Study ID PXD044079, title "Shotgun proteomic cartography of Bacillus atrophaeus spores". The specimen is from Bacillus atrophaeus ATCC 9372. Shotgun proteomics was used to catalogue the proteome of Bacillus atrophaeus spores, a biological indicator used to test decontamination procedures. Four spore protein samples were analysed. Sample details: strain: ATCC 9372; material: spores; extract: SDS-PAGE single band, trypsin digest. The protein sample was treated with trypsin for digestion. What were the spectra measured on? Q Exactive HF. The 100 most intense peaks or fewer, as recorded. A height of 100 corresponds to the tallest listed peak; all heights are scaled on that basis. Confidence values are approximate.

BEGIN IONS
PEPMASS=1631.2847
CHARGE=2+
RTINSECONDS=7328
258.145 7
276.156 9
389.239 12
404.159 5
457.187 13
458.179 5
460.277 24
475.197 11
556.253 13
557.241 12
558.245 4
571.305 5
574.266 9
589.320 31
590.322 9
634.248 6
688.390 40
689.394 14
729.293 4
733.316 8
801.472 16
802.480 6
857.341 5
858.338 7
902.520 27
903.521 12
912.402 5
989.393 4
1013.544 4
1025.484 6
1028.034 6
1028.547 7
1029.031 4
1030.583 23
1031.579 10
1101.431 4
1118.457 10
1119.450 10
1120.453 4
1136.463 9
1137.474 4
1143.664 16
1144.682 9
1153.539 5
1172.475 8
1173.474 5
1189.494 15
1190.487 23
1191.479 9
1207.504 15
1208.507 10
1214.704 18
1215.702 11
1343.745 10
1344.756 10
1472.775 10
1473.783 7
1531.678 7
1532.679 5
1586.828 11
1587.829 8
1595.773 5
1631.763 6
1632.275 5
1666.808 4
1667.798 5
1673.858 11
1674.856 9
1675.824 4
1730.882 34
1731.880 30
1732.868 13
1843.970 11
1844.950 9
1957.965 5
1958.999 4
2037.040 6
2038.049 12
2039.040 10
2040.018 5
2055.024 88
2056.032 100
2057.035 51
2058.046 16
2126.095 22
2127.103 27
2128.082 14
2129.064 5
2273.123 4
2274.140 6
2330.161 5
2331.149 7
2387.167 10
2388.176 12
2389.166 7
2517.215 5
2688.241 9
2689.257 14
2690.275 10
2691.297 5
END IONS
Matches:
1. GMNTAVGDEGGFAPNLGSNEEALQTIVEAIEK	secure
Theoretical neutral mass: 3260.5507 Da; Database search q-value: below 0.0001; Species: Bacillus atrophaeus; Observed mass: 3260.555 Da
Fragment ions: 258.145 = y2-H2O | 276.156 = y2 | 389.239 = y3 | 404.159 = b4 | 457.187 = b5-H2O | 460.277 = y4 | 475.197 = b5 | 556.253 = b6-H2O | 557.241 = b6-NH3 | 558.245 = b6-NH3 M+1 | 571.305 = y5-H2O | 574.266 = b6 | 589.320 = y5 | 590.322 = y5 M+1 | 688.390 = y6 | 689.394 = y6 M+1 | 729.293 = b8-NH3 | 801.472 = y7 | 802.480 = y7 M+1 | 857.341 = b9-H2O | 858.338 = b9-NH3 | 902.520 = y8 | 903.521 = y8 M+1 | 989.393 = b11 | 1013.544 = y9-NH3 | 1028.034 = y19^2 | 1030.583 = y9 | 1031.579 = y9 M+1 | 1118.457 = b12-H2O | 1136.463 = b12 | 1137.474 = b12 M+1 | 1143.664 = y10 | 1189.494 = b13-H2O | 1190.487 = b13-NH3 | 1207.504 = b13 | 1208.507 = b13 M+1 | 1214.704 = y11 | 1215.702 = y11 M+1 | 1343.745 = y12 | 1344.756 = y12 M+1 | 1472.775 = y13 | 1473.783 = y13 M+1 | 1531.678 = b16 | 1532.679 = b16 M+1 | 1586.828 = y14 | 1587.829 = y14 M+1 | 1673.858 = y15 | 1674.856 = y15 M+1 | 1730.882 = y16 | 1731.880 = y16 M+1 | 1843.970 = y17 | 2037.040 = y19-H2O | 2038.049 = y19-NH3 | 2039.040 = y19-NH3 M+1 | 2126.095 = y20 | 2127.103 = y20 M+1 | 2330.161 = y22 | 2331.149 = y22 M+1